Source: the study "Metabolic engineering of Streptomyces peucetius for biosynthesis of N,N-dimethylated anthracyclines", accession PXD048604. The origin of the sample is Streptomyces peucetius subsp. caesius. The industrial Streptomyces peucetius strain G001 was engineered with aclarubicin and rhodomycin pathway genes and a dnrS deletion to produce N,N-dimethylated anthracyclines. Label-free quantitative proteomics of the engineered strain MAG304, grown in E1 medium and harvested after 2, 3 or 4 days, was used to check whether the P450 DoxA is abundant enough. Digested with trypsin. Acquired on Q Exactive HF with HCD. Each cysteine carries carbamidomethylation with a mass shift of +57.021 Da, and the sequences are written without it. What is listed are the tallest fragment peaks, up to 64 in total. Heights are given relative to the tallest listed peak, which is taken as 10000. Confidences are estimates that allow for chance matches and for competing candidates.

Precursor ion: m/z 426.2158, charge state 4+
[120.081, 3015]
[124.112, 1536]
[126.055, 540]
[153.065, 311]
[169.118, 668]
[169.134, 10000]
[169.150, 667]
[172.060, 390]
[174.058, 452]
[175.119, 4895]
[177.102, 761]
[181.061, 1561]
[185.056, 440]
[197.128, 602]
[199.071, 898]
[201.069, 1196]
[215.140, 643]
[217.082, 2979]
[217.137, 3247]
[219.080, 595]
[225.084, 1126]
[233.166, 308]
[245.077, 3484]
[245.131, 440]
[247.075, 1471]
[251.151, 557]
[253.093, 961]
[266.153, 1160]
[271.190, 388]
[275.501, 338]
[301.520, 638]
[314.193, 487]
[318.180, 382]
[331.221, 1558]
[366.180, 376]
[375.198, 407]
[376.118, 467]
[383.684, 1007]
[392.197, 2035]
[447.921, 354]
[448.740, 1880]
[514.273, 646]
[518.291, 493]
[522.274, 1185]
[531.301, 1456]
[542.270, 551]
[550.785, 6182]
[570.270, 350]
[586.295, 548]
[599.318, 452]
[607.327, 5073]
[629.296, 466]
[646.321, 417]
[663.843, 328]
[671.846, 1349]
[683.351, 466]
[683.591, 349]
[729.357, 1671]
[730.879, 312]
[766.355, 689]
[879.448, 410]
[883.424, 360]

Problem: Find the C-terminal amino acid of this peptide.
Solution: Residue: arginine (R).

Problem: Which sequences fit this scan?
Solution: LMDELGFLHDAERR
Assignment confidence: 0.99
Alternatives: none

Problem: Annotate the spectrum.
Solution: 175.12 [y1], 331.22 [y2], 531.30 [y4], 266.15 [y4²⁺], 646.32 [y5], 392.20 [y6²⁺], 448.74 [y7²⁺], 522.27 [y8²⁺], 550.79 [y9²⁺], 607.33 [y10²⁺], 671.85 [y11²⁺], 729.36 [y12²⁺], 245.13 [b2], 314.19 [y2-NH3], 514.27 [y4-NH3], 629.30 [y5-NH3], 766.36 [y6-NH3], 383.68 [y6-NH3²⁺], 879.45 [y7-NH3], 542.27 [y9-NH3²⁺], 217.14 [a2], 217.08 [internal DE-CO], 219.08 [internal MD-CO], 245.08 [internal DE], 247.08 [internal MD], 251.15 [internal LH], 253.09 [internal HD], 318.18 [internal LGF], 366.18 [internal LHD], 376.12 [internal MDE], 120.08 [F immonium]

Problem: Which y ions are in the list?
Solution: y1, y2, y4, y5, y6, y7, y8, y9, y10, y11 and y12.

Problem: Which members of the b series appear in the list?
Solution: b2.